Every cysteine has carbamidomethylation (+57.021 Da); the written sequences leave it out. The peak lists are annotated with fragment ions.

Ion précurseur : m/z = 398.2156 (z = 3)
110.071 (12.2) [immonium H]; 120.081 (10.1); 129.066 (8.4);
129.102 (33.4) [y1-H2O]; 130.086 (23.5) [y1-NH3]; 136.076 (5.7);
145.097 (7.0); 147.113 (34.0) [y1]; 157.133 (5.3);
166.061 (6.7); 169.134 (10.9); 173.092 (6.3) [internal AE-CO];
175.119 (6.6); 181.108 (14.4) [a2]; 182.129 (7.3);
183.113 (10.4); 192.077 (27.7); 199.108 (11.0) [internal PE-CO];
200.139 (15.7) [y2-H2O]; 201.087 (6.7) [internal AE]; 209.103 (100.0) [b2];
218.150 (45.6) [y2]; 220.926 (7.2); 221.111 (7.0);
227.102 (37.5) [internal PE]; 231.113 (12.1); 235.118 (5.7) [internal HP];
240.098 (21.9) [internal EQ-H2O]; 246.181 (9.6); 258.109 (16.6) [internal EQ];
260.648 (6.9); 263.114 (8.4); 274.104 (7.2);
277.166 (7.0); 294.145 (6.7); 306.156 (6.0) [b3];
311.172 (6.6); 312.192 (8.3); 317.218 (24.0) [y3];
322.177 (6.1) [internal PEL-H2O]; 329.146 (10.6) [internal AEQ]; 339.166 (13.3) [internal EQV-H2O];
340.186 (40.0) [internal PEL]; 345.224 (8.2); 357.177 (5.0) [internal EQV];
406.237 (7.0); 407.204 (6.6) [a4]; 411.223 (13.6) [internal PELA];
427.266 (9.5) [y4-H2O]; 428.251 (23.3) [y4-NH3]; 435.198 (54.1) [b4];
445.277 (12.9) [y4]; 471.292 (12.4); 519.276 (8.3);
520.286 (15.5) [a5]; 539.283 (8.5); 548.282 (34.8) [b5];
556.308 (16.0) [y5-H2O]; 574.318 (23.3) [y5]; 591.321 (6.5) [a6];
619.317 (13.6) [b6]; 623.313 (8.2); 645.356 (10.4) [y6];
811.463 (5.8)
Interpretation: AHPELAEQVAK - 99%
PTMs: none
Elemental formula: C52H85N15O17
Error: +0.2 ppm
Cleavages seen: 9 of 10
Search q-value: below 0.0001
Source protein: Ribose-phosphate pyrophosphokinase (prs, P9WKE3)
Residues: 19-29
Neutral mass: 1191.625 Da
Order not fixed by the main ion series: A1-H2

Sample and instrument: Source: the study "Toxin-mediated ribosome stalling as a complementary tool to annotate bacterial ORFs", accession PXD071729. The sample was prepared from Mycobacterium tuberculosis H37Rv. Proteolytic enzyme: trypsin. Which instrument? Orbitrap Eclipse.